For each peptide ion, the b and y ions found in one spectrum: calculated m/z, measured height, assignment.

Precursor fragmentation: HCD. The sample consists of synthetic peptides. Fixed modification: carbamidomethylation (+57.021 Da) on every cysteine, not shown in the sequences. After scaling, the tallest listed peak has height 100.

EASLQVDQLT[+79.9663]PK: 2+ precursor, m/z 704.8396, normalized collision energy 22
1208.592,12 y10;
1121.560,19 y9;
1008.476,51 y8;
984.500,9 b9;
880.418,100 y7;
781.349,74 y6;
666.322,11 y5;
640.318,10 y11^2;
628.330,13 b6;
604.800,27 y10^2;
561.284,11 y9^2;
538.264,11 y4;
529.262,12 b5;
504.742,14 y8^2;
425.180,35 y3;
401.203,11 b4;
288.119,13 b3;
244.166,25 y2;
201.087,8 b2

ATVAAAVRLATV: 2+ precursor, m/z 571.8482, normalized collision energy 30
1025.610,4 b11;
970.604,28 y10;
924.562,29 b10;
871.536,100 y9;
853.525,15 b9;
800.499,98 y8;
740.441,10 b8;
729.462,59 y7;
658.425,30 y6;
559.356,15 y5;
485.272,4 b6;
427.266,5 b9^2;
414.235,8 b5;
370.724,5 b8^2;
343.198,21 b4;
272.160,17 b3;
219.134,28 y2;
173.092,24 b2;
118.086,12 y1

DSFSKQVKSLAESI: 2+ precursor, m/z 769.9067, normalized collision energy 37
1191.637,3 b11;
1189.679,4 y11;
1120.600,4 b10;
1102.647,7 y10;
1007.516,6 b9;
974.552,5 y9;
920.484,6 b8;
846.493,8 y8;
792.389,46 b7;
747.425,17 y7;
712.393,1 y13^2;
704.359,4 b13^2;
693.320,51 b6;
660.843,3 b12^2;
619.330,2 y6;
596.322,2 b11^2;
595.343,5 y11^2;
565.262,17 b5;
560.803,3 b10^2;
532.298,3 y5;
504.261,19 b9^2;
460.745,1 b8^2;
437.167,29 b4;
419.214,3 y4;
350.135,22 b3;
348.177,5 y3;
219.134,100 y2;
203.066,35 b2;
132.102,51 y1

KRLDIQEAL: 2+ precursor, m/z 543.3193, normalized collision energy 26
957.536,1 y8;
954.537,12 b8;
883.500,29 b7;
754.457,26 b6;
626.398,10 b5;
573.324,1 y5;
513.314,10 b4;
477.772,100 b8^2;
460.240,7 y4;
442.253,41 b7^2;
377.732,7 b6^2;
332.182,5 y3;
285.203,2 b2;
203.139,17 y2;
132.102,14 y1

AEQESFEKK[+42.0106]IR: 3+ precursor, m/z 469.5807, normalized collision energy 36
1078.589,23 y8;
949.547,75 y7;
862.515,39 y6;
715.446,83 y5;
668.349,2 y10^2;
603.828,6 y9^2;
586.404,100 y4;
539.798,17 y8^2;
475.277,42 y7^2;
458.309,80 y3;
431.761,28 y6^2;
358.227,9 y5^2;
329.146,2 b3;
293.705,9 y4^2;
288.203,35 y2;
201.087,35 b2;
175.119,42 y1

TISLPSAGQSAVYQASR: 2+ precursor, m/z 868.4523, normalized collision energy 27
1521.766,7 y15;
1434.734,2 y14;
1321.650,84 y13;
1224.597,8 y12;
1137.565,7 y11;
1066.528,19 y10;
1009.506,4 y9;
881.448,11 y8;
794.416,5 y7;
761.386,2 y15^2;
723.378,5 y6;
717.870,14 y14^2;
661.328,100 y13^2;
624.310,11 y5;
461.247,5 y4;
415.255,3 b4;
333.188,4 y3;
302.171,26 b3;
262.151,3 y2;
215.139,22 b2;
175.119,2 y1

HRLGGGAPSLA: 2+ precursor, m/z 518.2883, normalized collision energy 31
946.522,2 b10;
898.510,2 y10;
833.438,38 b9;
742.409,1 y9;
649.353,83 b7;
578.316,5 b6;
521.294,2 b5;
473.764,31 b10^2;
458.261,2 y5;
417.222,100 b9^2;
387.224,30 y4;
373.706,23 b8^2;
325.180,16 b7^2;
294.167,7 b2;
290.171,3 y3;
203.139,20 y2

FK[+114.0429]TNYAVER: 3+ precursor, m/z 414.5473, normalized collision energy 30
852.421,2 y7;
768.367,12 b5;
637.330,10 y5;
605.304,12 b4;
491.261,12 b3;
474.267,63 y4;
403.230,100 y3;
390.214,5 b2;
304.162,30 y2;
202.119,3 y3^2;
175.119,37 y1

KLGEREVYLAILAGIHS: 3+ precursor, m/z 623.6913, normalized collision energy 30
1272.731,7 b11;
1159.647,19 b10;
1088.610,7 b9;
975.526,12 b8;
894.541,10 y9;
870.986,29 y16^2;
814.444,40 y15^2;
813.983,9 b15^2;
781.457,31 y8;
757.440,21 b14^2;
728.930,9 b13^2;
710.420,29 y7;
693.411,23 b12^2;
636.869,60 b11^2;
597.336,60 y6;
580.327,100 b10^2;
544.809,51 b9^2;
488.267,28 b8^2;
484.251,48 y5;
413.214,24 y4;
406.735,9 b7^2;
356.193,5 y3;
355.713,4 y7^2;
299.208,4 b3;
299.171,6 y6^2;
243.109,58 y2;
242.186,6 b2;
207.111,2 y4^2;
106.050,11 y1

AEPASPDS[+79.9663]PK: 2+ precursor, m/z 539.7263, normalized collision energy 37
878.366,55 y8;
781.313,65 y7;
710.276,100 y6;
623.244,91 y5;
553.262,12 b6;
439.686,72 y8^2;
411.164,16 y3;
244.166,60 y2;
201.087,56 b2;
147.113,29 y1

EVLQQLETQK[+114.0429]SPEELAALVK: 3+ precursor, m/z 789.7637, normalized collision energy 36
1656.880,3 y14;
1527.838,7 y13;
1426.790,3 y12;
1298.731,17 y11;
1056.594,60 y10;
969.562,100 y9;
941.494,4 b8;
872.509,18 y8;
840.446,3 b7;
764.422,2 y13^2;
743.466,25 y7;
649.869,3 y11^2;
614.424,20 y6;
598.320,10 b5;
501.340,33 y5;
485.284,27 y9^2;
430.302,34 y4;
359.265,17 y3;
342.202,11 b3;
246.181,36 y2;
229.118,76 b2;
147.113,28 y1

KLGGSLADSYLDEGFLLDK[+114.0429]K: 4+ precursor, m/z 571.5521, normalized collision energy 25
1178.605,15 y9;
1063.578,9 y8;
992.505,27 b10;
934.536,22 y7;
877.514,8 y6;
864.428,17 y14^2;
828.909,54 y13^2;
777.378,7 b15^2;
771.396,37 y12^2;
742.409,40 b8;
730.446,41 y5;
727.880,41 y11^2;
703.844,8 b14^2;
675.333,11 b13^2;
646.348,100 y10^2;
627.382,33 b7;
617.362,70 y4;
589.806,50 y9^2;
556.345,78 b6;
553.298,10 b11^2;
552.942,4 y13^3;
532.293,10 y8^2;
504.278,46 y3;
496.756,4 b10^2;
467.771,5 y7^2;
443.261,24 b5;
439.261,3 y6^2;
431.235,4 y10^3;
415.224,6 b9^2;
389.251,24 y2;
371.708,13 b8^2;
365.727,13 y5^2;
314.195,9 b7^2;
309.184,10 y4^2;
242.186,5 b2;
195.129,4 y2^2;
147.113,6 y1

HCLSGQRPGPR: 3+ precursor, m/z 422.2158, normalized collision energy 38
854.459,4 y8;
767.427,2 y7;
564.291,100 y10^2;
498.213,3 b4;
497.238,4 b9^2;
484.275,47 y9^2;
427.733,21 y8^2;
426.246,72 y4;
420.201,3 b7^2;
411.181,3 b3;
384.217,6 y7^2;
329.193,8 y3;
298.097,24 b2;
291.677,2 y5^2;
272.172,6 y2;
213.627,3 y4^2;
175.119,17 y1

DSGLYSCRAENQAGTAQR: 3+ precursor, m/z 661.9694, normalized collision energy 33
1139.479,2 b10;
1045.502,2 y10;
1010.436,1 b9;
974.465,2 y9;
891.421,20 y16^2;
862.910,8 y15^2;
845.422,6 y8;
806.368,100 y14^2;
731.379,5 y7;
724.837,59 y13^2;
681.321,11 y12^2;
603.321,20 y6;
601.305,3 y11^2;
536.235,1 b5;
532.284,26 y5;
475.262,3 y4;
374.215,3 y3;
373.172,10 b4;
303.178,2 y2;
260.088,17 b3;
203.066,7 b2;
175.119,9 y1